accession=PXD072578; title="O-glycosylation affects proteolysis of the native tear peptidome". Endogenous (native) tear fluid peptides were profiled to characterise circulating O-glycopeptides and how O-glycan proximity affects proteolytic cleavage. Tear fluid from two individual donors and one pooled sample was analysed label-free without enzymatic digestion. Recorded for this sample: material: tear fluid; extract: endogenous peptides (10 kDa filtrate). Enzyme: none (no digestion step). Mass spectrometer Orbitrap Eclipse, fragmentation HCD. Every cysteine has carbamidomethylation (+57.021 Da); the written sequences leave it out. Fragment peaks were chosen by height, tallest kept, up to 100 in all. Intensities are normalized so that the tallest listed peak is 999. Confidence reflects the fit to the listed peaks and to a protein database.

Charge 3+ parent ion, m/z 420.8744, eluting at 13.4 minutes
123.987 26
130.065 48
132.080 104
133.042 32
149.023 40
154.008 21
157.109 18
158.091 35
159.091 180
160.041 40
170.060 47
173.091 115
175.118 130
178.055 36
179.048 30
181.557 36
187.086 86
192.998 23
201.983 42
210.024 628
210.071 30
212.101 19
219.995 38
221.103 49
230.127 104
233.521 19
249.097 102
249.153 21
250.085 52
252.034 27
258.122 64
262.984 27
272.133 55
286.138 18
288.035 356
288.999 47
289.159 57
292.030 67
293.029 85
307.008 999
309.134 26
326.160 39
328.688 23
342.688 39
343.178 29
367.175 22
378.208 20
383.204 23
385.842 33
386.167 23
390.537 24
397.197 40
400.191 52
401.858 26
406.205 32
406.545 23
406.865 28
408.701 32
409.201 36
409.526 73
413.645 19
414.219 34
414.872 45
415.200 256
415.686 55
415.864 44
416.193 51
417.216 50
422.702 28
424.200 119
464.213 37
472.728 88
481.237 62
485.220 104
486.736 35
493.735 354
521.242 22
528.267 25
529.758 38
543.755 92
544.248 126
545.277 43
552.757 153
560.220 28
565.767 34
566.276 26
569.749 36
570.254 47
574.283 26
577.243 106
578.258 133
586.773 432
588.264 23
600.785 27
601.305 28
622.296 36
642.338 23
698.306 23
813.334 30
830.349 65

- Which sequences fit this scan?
  AWRNRCQNR (prob. 99%)

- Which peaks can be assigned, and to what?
  133.042 [imm C(cam)], 157.109 [y1-H2O], 158.091 [y1-NH3], 159.091 [imm W], 175.118 [y1], 230.127 [a2], 258.122 [b2], 272.133 [y2-NH3], 289.159 [y2], 342.688 [b5²⁺], 367.175 [y5²⁺], 397.197 [b3-NH3], 400.191 [y3-NH3], 414.219 [b3], 414.872 [precursor-H2O³⁺], 415.200 [precursor-NH3³⁺], 415.686 [y6-NH3²⁺], 417.216 [y3], 422.702 [b6²⁺], 424.200 [y6²⁺], 486.736 [b7²⁺], 493.735 [y7-NH3²⁺], 528.267 [b4], 543.755 [b8²⁺], 560.220 [y4-NH3], 577.243 [y4], 586.773 [y8-NH3²⁺]

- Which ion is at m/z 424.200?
  mz=424.200; ion=y6²⁺; description=the last 6 residues (NRCQNR), charge 2+

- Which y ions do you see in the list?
  y1, y2, y3, y4, y5 and y6.